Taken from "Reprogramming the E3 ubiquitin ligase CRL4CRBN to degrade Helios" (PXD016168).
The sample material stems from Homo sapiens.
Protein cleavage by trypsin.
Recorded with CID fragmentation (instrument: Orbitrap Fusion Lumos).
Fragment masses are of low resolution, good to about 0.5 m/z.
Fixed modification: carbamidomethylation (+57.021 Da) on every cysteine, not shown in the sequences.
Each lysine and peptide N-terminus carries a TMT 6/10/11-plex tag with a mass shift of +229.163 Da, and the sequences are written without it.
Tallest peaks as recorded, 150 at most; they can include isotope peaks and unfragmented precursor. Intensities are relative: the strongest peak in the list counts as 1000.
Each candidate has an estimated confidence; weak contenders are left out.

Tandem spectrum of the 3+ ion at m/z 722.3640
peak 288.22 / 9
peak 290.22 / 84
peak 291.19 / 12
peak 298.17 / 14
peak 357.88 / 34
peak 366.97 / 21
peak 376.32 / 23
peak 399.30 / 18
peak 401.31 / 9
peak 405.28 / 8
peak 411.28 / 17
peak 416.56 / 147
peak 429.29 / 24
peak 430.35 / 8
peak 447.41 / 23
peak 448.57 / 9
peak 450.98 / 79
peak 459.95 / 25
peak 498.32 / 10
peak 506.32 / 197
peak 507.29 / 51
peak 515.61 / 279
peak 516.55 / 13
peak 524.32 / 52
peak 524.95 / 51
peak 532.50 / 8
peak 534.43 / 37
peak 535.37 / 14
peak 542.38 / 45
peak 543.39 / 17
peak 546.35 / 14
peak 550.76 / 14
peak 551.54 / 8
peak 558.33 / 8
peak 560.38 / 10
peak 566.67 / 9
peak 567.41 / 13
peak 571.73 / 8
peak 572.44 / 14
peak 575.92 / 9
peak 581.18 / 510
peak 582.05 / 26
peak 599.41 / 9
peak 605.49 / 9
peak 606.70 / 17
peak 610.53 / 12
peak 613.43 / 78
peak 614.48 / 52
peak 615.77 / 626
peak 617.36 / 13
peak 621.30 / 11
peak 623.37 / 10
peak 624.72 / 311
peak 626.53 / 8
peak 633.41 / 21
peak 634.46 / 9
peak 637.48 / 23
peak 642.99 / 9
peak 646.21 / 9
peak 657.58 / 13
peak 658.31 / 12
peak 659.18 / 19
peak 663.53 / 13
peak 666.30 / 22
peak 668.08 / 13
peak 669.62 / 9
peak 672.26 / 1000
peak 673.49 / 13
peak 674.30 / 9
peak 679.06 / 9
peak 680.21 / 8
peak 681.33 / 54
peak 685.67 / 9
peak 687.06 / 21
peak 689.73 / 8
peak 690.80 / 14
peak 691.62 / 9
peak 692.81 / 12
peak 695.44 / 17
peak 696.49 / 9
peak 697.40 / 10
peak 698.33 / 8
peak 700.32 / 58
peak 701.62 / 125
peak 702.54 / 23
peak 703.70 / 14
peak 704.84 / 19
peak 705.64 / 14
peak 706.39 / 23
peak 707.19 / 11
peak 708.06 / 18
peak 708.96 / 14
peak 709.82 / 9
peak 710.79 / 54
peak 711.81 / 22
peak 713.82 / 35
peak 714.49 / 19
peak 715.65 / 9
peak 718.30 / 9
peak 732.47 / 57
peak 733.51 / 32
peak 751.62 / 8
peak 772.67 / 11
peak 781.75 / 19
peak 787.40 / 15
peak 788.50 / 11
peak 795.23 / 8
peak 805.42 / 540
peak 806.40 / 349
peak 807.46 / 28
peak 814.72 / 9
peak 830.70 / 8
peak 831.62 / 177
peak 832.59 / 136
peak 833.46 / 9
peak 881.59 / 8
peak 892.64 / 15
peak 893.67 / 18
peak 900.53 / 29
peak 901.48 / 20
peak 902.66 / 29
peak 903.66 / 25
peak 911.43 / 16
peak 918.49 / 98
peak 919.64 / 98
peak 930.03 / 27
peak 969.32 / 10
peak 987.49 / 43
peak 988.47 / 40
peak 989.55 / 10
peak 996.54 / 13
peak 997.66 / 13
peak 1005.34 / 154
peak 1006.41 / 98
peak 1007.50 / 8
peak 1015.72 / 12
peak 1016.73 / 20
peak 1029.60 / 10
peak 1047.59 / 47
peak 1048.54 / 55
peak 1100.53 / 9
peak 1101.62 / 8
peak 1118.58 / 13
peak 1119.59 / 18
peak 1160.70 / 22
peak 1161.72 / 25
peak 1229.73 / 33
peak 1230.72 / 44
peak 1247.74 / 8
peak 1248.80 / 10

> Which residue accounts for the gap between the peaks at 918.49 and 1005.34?
Taking the difference yields 86.85, in agreement with serine (S), residue mass 87.03.

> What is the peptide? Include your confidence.
SSAASVVSEISLSPDTDDR
How sure: confident
Not ruled out: none found

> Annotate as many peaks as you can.
290.22 y2+ | 376.32 a2+ | 416.56 b7++ | 447.41 a3+ | 506.32 y4+ | 507.29 y4+ 13C | 515.61 b9-H2O++ | 524.32 b9++ | 581.18 b10++ | 624.72 b11++ or y11++ | 633.41 b5+ | 634.46 b5+ 13C | 672.26 b12-H2O++ | 700.32 y6-H2O+ | 732.47 b6+ | 733.51 b6+ 13C | 805.42 y7+ | 806.40 y7+ 13C | 831.62 b7+ | 918.49 y8+ | 1005.34 y9+ | 1006.41 y9+ 13C | 1047.59 b9+ | 1160.70 b10+